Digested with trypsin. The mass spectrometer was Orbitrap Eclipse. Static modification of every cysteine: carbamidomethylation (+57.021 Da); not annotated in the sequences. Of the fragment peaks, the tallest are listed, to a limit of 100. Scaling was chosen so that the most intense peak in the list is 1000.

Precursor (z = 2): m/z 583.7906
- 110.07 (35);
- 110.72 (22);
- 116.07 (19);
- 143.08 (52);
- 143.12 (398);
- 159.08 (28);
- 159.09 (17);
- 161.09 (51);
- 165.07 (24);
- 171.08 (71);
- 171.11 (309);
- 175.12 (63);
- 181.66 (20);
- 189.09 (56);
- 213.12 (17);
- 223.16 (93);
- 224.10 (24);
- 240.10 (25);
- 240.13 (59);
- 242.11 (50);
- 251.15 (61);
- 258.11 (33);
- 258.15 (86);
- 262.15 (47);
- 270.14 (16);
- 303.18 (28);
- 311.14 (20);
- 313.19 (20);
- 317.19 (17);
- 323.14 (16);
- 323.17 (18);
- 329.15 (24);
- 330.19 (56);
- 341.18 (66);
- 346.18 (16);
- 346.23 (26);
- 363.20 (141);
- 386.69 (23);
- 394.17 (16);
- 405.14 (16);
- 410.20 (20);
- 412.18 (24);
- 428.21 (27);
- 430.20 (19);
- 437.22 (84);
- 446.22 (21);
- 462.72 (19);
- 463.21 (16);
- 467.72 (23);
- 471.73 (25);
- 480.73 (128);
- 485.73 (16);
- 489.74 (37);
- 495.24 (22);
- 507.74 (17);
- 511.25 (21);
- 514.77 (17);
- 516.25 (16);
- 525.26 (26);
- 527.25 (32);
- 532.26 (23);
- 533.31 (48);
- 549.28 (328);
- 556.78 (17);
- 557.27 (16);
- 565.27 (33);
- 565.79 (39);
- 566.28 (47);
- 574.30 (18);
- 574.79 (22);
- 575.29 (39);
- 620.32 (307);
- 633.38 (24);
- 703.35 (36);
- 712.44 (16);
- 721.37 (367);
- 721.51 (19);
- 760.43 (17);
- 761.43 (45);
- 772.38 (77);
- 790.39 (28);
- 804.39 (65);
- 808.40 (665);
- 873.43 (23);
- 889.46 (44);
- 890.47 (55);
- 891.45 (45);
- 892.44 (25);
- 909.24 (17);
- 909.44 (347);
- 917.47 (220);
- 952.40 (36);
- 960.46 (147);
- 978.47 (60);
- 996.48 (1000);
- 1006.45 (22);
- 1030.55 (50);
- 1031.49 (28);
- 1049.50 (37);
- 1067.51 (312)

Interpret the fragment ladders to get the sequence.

The precursor has m/z 583.7906 and charge 2+, which gives a neutral mass of 1165.567 Da.

For the y series, read from the C-terminus and start from water plus a proton (19.018):
y1 175.12: +156.10 = R
y2 262.15: +87.03 = S
y3 363.20: +101.05 = T
y4 549.28: +186.08 = W
y5 620.32: +71.04 = A
y6 721.37: +101.05 = T
y7 808.40: +87.03 = S
y8 909.44: +101.04 = T
y9 996.48: +87.04 = S
y10 1067.51: +71.03 = A
Remainder from the last y ion to MH+: 99.06 = V

From the N-terminus, the b series, with one proton (1.007) as its origin:
b2 171.11: +170.10 = a gap consistent with A + V, or G + L/I
b3 258.15: +87.04 = S
b ion 804.39: +546.24 = unidentified residues
From the last b ion up to MH+ less water: 344.17 = unidentified residues

The peptide comes out as VASTSTAWTSR, calculated mass 1165.573 Da.

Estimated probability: 0.90
Interpreted peaks:
ion	m/z
a2	143.12
internal-AS	159.08
imm. W	159.09
internal-ST-CO	161.09
internal-ST-H2O	171.08
b2	171.11
y1	175.12
internal-ST	189.09
b3-H2O	240.13
b3	258.15
y2	262.15
b4-H2O	341.18
y3	363.20
b5-H2O	428.21
y9-H2O(2+)	489.74
y10-H2O(2+)	525.26
y4-NH3	532.26
y4	549.28
precursor-H2O(2+)	574.79
y5	620.32
y6-H2O	703.35
y6	721.37
y7-H2O	790.39
b8	804.39
y7	808.40
y8	909.44
y9-H2O	978.47
y9	996.48
y10-H2O	1049.50
y10	1067.51